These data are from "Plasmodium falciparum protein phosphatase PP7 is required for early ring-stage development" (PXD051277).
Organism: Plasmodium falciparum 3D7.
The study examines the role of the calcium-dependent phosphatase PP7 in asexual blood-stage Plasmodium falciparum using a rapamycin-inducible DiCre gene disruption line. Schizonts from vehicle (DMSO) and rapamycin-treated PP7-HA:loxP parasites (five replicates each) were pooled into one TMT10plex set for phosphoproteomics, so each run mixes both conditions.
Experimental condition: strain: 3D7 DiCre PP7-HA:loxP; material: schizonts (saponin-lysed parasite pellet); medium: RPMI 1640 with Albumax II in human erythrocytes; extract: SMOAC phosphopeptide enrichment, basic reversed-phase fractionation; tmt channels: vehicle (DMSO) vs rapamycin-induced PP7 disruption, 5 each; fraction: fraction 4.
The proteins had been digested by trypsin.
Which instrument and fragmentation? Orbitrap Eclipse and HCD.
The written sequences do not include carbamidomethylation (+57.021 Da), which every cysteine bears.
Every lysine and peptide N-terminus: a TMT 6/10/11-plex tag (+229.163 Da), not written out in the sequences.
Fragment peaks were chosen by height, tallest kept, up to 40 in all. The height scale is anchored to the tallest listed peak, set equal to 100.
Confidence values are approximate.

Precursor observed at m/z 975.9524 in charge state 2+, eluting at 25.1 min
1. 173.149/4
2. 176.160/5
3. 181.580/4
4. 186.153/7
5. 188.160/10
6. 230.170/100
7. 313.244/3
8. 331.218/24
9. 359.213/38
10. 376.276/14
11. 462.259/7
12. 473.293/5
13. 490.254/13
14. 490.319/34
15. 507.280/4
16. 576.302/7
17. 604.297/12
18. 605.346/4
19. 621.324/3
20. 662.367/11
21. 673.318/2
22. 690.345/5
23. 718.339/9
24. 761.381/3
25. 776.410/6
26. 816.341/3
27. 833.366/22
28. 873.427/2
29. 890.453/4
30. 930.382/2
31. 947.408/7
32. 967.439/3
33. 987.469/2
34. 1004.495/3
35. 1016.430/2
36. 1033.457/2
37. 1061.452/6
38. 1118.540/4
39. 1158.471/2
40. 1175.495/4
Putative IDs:
* EMNNDNNNNGDNK [0.99]
Mods: only the fixed ones
Monoisotopic mass: 1949.8903 Da
Explained intensity: 89%
Cleavages seen: 12 of 12
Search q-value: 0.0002
Protein match: RNA helicase (PF3D7_0209800, Q9TY94)
Location: 130-142
Taxon: Plasmodium falciparum
Measured neutral mass: 1949.890 Da
Stretches of unproven order: none
Annotation: intact tag (230.170) | a1 (331.218) | b1 (359.213) | y1 (376.276) | a2 (462.259) | y2-NH3 (473.293) | b2 (490.254) | y2 (490.319) | a3 (576.302) | b3 (604.297) | y3 (605.346) | y4 (662.367) | a4 (690.345) | b4 (718.339) | y5 (776.410) | b5-NH3 (816.341) | b5 (833.366) | y6-NH3 (873.427) | y6 (890.453) | b6-NH3 (930.382) | b6 (947.408) | prec-NH3^2 (967.439) | y7-NH3 (987.469) | y7 (1004.495) | a7 (1033.457) | b7 (1061.452) | y8 (1118.540) | b8-NH3 (1158.471) | b8 (1175.495)